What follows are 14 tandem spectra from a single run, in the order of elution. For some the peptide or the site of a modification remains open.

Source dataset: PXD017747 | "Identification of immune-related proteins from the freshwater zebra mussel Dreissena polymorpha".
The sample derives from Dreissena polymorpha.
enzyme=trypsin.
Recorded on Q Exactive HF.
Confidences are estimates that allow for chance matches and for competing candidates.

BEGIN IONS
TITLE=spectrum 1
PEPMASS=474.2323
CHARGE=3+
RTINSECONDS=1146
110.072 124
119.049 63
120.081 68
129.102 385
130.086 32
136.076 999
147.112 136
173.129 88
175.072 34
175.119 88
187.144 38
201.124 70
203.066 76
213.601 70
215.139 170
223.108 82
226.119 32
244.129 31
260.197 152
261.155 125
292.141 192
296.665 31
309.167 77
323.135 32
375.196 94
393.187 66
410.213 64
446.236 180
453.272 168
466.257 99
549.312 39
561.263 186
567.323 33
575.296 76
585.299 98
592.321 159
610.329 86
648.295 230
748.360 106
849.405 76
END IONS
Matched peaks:
136.076,imm Y
129.102,y1-H2O+
648.295,y6+
292.141,b2-NH3+
561.263,y5+
446.236,y4+
215.139,int TL
592.321,b5-H2O+
147.112,y1+
261.155,y2+
110.072,imm H
375.196,y3+
173.129,int LS-CO
610.329,b5+
309.167,b2+
203.066,int SD
201.124,int LS
393.187,b3-NH3+
410.213,b3+
187.144,int TL-CO
175.072,int SD-CO
130.086,y1-NH3+
244.129,y2-NH3+
296.665,b5-H2O++
Possible identities:
1. K(carb)HTLSYSDANNK	0.65
2. (carb)-KHTLSYSDANNK	0.20
Protein's organism: Dreissena polymorpha

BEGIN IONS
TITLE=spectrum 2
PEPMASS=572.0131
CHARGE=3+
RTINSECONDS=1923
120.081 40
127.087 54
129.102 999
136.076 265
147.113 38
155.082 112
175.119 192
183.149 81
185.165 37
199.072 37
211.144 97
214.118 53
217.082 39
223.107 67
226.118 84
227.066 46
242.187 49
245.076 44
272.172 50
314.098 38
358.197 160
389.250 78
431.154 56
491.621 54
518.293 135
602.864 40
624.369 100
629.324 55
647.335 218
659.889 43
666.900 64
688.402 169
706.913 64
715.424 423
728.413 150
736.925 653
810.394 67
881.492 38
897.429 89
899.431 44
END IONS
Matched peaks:
736.925,y13++
175.119,y1+
688.402,y12++
728.413,y13-NH3++
624.369,y10++
226.118,int PGA
491.621,y13+++
242.187,b2+
659.889,y11++
881.492,y7+
Possible identities:
1. LKPGAPLRPK(carb)LNPNR	0.35
2. something else	0.65

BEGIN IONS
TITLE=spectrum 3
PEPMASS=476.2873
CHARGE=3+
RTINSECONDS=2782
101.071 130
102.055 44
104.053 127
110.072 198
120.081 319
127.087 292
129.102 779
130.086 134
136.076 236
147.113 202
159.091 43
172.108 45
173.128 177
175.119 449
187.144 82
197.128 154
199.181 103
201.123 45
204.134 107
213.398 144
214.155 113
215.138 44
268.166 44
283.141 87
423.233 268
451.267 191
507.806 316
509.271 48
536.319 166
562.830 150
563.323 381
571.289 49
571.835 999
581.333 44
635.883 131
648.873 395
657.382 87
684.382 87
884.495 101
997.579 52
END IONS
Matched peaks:
571.835,y9++
175.119,y1+
648.873,y10-NH3++
563.323,y9-NH3++
507.806,y8++
451.267,y7++
173.128,int LS-CO
562.830,y9-H2O++
101.071,imm Q
884.495,y7-NH3+
657.382,y10++
684.382,y5-NH3+
997.579,y8-NH3+
571.289,y4-NH3+
201.123,int LS
268.166,b2-NH3+
102.055,imm E
Possible identities:
1. LK(carb)QLSLLRQER	0.70
2. (carb)-LKQLSLLRQER	0.15
3. something else	0.15

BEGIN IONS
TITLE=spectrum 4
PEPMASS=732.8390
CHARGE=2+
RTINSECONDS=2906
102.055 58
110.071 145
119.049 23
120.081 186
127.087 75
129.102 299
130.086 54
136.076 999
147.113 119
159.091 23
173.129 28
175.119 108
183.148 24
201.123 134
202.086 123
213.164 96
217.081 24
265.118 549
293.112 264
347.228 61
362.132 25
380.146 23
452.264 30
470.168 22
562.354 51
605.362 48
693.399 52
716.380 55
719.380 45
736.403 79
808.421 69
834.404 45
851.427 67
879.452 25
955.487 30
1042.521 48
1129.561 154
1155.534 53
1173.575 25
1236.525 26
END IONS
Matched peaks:
136.076,imm Y
265.118,a2+
129.102,y1-H2O+
293.112,b2+
120.081,imm F
201.123,int TV
147.113,y1+
736.403,y6+
851.427,y7+
347.228,y3+
102.055,imm E
130.086,y1-NH3+
1155.534,y10-NH3+
605.362,y5+
719.380,y6-NH3+
834.404,y7-NH3+
173.129,int TV-CO
362.132,b3-H2O+
217.081,int ES
380.146,b3+
Possible identities:
1. YESSFDMSK(carb)TVK	0.70
2. (carb)-YESSFDMSKTVK	0.10
3. something else	0.20
Protein's organism: Dreissena polymorpha

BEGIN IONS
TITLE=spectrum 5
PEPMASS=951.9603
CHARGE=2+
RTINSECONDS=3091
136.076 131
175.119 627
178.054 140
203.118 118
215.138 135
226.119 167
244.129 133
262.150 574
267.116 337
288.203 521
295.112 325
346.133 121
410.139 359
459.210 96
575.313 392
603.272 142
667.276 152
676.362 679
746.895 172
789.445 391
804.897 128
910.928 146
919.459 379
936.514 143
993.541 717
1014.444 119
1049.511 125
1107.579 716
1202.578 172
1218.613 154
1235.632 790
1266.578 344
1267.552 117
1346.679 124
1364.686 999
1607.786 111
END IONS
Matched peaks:
1364.686,y12+
1235.632,y11+
993.541,y9+
1107.579,y10+
676.362,y6+
175.119,y1+
288.203,y2+
575.313,y5+
789.445,y7+
919.459,p-CH4SO++
410.139,b3+
267.116,a2+
295.112,b2+
746.895,y13++
1218.613,y11-NH3+
667.276,b5+
936.514,y8+
215.138,int IT
244.129,int DK
1346.679,y12-H2O+
1607.786,y14+
Possible identities:
1. M(ox)FDKEQNGFITSAELR selected as M+1	0.99
Modified residues: oxidation on M1
Share of listed intensity explained: 76%
Bond coverage: 12 of 15
Protein's organism: Dreissena polymorpha

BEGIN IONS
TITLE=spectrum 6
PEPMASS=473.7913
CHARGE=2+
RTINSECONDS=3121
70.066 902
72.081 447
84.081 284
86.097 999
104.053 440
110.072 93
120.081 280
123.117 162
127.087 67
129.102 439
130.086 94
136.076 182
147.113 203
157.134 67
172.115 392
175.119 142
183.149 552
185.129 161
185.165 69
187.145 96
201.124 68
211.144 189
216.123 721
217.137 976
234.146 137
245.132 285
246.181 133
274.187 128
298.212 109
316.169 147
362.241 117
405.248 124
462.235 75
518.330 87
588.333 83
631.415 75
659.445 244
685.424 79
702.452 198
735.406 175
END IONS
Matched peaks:
86.097,imm L/I
217.137,a2+
104.053,imm M
129.102,y1-H2O+
245.132,b2+
84.081,imm K-NH3
147.113,y1+
702.452,y6+
316.169,b3+
234.146,y2+
405.248,y3+
298.212,int LAL
130.086,y1-NH3+
518.330,y4+
685.424,y6-NH3+
631.415,y5+
Possible identities:
1. MLALIK(carb)SK	0.90
Modified residues: carbamylation on K6
Share of listed intensity explained: 46%
Bond coverage: 6 of 7
Protein's organism: Dreissena polymorpha

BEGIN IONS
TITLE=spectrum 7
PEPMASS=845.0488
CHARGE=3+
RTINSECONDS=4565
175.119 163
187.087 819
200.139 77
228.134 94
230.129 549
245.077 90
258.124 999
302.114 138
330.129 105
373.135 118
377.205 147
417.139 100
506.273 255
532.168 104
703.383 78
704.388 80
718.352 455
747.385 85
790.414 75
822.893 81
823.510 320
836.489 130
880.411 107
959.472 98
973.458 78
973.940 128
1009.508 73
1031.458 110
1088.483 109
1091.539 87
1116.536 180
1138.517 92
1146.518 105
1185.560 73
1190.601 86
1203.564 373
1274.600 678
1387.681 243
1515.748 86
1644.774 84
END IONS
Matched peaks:
258.124,b2+
1274.600,y11+
230.129,a2+
1203.564,y10+
1387.681,y12+
1116.536,y9+
377.205,y3+
302.114,int DW
373.135,int DEQ
1088.483,y18++
880.411,y15++
330.129,int VDD
532.168,int DDWD
417.139,int DDW
245.077,int DE
1515.748,y13+
1644.774,y14+
822.893,y14++
973.458,y16++
1185.560,y10-H2O+
Possible identities:
1. AWVDDWDEQIASGTFRYDTEK selected as M+1	0.99
Modified residues: none
Share of listed intensity explained: 57%
Bond coverage: 11 of 20
Protein's organism: Dreissena polymorpha

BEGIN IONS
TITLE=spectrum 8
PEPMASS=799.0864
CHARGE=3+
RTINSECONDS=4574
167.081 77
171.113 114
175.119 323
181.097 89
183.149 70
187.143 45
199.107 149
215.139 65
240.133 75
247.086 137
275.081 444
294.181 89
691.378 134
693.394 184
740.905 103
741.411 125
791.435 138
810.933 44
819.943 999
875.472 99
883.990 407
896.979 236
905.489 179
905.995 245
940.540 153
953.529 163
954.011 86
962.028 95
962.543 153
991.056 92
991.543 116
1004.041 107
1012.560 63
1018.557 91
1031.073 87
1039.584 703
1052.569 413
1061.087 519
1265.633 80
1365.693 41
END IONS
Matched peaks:
819.943,y14++
1061.087,y18++
275.081,b2+
1052.569,y18-NH3++
175.119,y1+
905.995,y15++ isotope
896.979,y15-NH3++
905.489,y15++
953.529,y16-NH3++
199.107,int PT
791.435,y13++
247.086,a2+
691.378,y11++
741.411,y12++ isotope
171.113,int PT-CO
1004.041,y17-NH3++
740.905,y12++
962.028,y16++
181.097,int PT-H2O
1265.633,y10-NH3+
215.139,int TI
1012.560,y17++
187.143,int TI-CO
810.933,y14-H2O++
Possible identities:
1. NC(cam)PTIK(carb)GTVVC(cam)SPIALFYRR	0.35
2. something else	0.65

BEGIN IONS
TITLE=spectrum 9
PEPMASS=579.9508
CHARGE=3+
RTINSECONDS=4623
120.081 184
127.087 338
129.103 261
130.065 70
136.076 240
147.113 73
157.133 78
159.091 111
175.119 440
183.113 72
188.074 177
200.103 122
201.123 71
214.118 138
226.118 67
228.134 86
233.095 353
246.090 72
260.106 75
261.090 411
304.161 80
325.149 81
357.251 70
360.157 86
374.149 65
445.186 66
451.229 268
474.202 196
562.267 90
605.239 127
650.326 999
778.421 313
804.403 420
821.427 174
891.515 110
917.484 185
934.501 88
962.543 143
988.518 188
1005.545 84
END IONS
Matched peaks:
650.326,y5+
175.119,y1+
804.403,y6-NH3+
261.090,b2+
233.095,a2+
451.229,y3+
474.202,b4+
988.518,y8-NH3+
917.484,y7-NH3+
120.081,imm F
821.427,y6+
214.118,int VN
605.239,b5+
200.103,int QA
562.267,y4-NH3+
934.501,y7+
360.157,b3+
1005.545,y8+
304.161,y2+
260.106,int MQ
246.090,int NM
226.118,y3++
445.186,int NMQA
374.149,int NMQ
Possible identities:
1. MEVNMQALK(carb)AQFER	0.90
Modified residues: carbamylation on K9
Share of listed intensity explained: 68%
Bond coverage: 11 of 13
Protein's organism: Dreissena polymorpha

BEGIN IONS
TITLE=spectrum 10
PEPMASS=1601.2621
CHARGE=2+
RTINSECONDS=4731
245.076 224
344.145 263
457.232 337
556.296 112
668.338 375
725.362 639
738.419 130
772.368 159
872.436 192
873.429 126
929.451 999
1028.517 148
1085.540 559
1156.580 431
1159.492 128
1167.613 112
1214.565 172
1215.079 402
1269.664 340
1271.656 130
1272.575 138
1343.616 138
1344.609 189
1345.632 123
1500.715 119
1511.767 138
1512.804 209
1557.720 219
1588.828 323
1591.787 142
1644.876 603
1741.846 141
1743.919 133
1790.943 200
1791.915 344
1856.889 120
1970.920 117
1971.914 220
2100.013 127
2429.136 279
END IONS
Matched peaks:
929.451,y8+
725.362,y6+
1085.540,y10+
1156.580,y11+
1215.079,y22++
668.338,y5+
1269.664,y12+
457.232,b4+
2429.136,y22+
344.145,int VDE
245.076,int DE
1971.914,y18+
872.436,y7+
1344.609,b12+
772.368,b7+
1028.517,y9+
1741.846,y16+
1272.575,y23++
1511.767,y14+
2100.013,y19+
1856.889,y17+
556.296,b5+
Possible identities:
1. LVDEVTDPTMKDDN(deam)DEILAGVGFGPNFYK selected as M+1	0.90
Modified residues: deamidation on N14
Share of listed intensity explained: 65%
Bond coverage: 17 of 28
Protein's organism: Dreissena polymorpha

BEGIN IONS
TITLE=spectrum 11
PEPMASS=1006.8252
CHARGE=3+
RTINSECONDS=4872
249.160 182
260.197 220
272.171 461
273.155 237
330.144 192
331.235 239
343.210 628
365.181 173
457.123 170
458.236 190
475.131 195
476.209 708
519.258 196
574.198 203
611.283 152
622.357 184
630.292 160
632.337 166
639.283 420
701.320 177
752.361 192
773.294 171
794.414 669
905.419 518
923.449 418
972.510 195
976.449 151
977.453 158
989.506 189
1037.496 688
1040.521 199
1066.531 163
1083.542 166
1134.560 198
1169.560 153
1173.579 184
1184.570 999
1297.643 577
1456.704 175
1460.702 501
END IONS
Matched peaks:
1184.570,y10+
1037.496,y9+
794.414,y7+
1297.643,y11+
905.419,y8-H2O+
1460.702,y12+
639.283,int PSYQY
923.449,y8+
331.235,y3+
273.155,b2+
260.197,y2+
519.258,y9++
752.361,int PSYQYL
622.357,y5+
1083.542,b9+
632.337,b5-H2O+
1066.531,b9-NH3+
Possible identities:
1. TK(carb)YTIGYNVPSYQYLFNEGDQYALK	0.40
2. something else	0.60

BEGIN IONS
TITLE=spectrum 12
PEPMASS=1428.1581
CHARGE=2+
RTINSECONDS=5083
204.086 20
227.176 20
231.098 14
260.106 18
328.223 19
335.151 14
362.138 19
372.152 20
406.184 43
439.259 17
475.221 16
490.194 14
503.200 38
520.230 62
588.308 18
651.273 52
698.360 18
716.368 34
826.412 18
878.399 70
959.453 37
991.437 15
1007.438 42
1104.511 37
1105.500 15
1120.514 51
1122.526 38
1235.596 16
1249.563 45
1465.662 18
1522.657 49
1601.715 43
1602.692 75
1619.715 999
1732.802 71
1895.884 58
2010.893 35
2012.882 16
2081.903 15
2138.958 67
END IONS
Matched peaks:
1619.715,y14+
1602.692,y14-NH3+
1732.802,y15+
878.399,y7+
2138.958,y19+
520.230,y4+
1895.884,y16+
651.273,y5+
1120.514,y9+
1522.657,y13+
1249.563,y10+
406.184,y3+
1601.715,y14-H2O+
1007.438,y8+
1122.526,b10+
503.200,y4-NH3+
959.453,b9+
1104.511,b10-H2O+
2010.893,y17+
716.368,b6+
372.152,int QGAD
227.176,b2+
362.138,int TEM
328.223,b3+
698.360,b6-H2O+
826.412,b8-H2O+
1465.662,y12+
588.308,b5+
260.106,int MQ
439.259,b4-H2O+
475.221,int LTEM
1235.596,b11+
1105.500,b10-NH3+
2081.903,y18+
231.098,int TE
490.194,int TEMQ
335.151,y2+
Possible identities:
1. LLTEMQGADYIPGSEEIENLMNAC(cam)R selected as M+1	0.99
Modified residues: carbamidomethylation on C24
Share of listed intensity explained: 98%
Bond coverage: 19 of 24

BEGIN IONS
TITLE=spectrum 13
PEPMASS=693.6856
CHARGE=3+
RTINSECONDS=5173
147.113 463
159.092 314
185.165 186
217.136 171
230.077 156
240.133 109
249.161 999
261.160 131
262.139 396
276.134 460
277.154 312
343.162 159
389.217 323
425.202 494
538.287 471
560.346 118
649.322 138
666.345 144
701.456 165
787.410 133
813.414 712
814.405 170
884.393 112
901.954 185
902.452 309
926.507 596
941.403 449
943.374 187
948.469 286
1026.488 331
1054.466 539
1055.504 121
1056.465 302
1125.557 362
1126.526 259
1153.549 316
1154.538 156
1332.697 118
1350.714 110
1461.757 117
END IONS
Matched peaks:
249.161,a2+
813.414,y6+
926.507,y7+
1054.466,b9+
425.202,y3+
538.287,y4+
147.113,y1+
276.134,int FQ
941.403,b8+
262.139,y2+
1125.557,a10+
1026.488,a9+
389.217,int IFQ
1153.549,b10+
277.154,b2+
902.452,y15++ isotope
901.954,y15++
343.162,int NDL
230.077,int ND
666.345,y5+
649.322,y5-NH3+
787.410,y13++
261.160,int IF
1332.697,y11+
Possible identities:
1. LYNDLQDGLVIFQLYDK + a sodium ion in place of a proton (+21.982 Da) (site open)	0.90
Protein's organism: Dreissena polymorpha

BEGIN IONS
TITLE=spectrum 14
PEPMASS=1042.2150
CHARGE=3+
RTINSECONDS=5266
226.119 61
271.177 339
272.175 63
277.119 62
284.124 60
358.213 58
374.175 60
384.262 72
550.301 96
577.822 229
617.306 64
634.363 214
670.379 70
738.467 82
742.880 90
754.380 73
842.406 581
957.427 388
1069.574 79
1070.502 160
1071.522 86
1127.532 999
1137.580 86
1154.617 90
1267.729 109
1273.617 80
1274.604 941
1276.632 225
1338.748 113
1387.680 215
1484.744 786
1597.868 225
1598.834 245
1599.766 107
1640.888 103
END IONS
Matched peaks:
1127.532,y9+
1274.604,y10+
1484.744,y12+
842.406,y6+
957.427,y7+
271.177,b2+
577.822,b9++
1387.680,y11+
634.363,b10++
1070.502,y8+
1338.748,b11+
1267.729,b10+
1640.888,b14+
550.301,y4+
742.880,y12++
1154.617,b9+
384.262,b3+
277.119,int EF
358.213,int PLF
Possible identities:
1. VK(carb)IIFHPEFLASTNPLFGLDYEEFVR	0.85
2. something else	0.15
Modified residues: carbamylation on K2
Share of listed intensity explained: 77%
Bond coverage: 13 of 25
Protein's organism: Dreissena polymorpha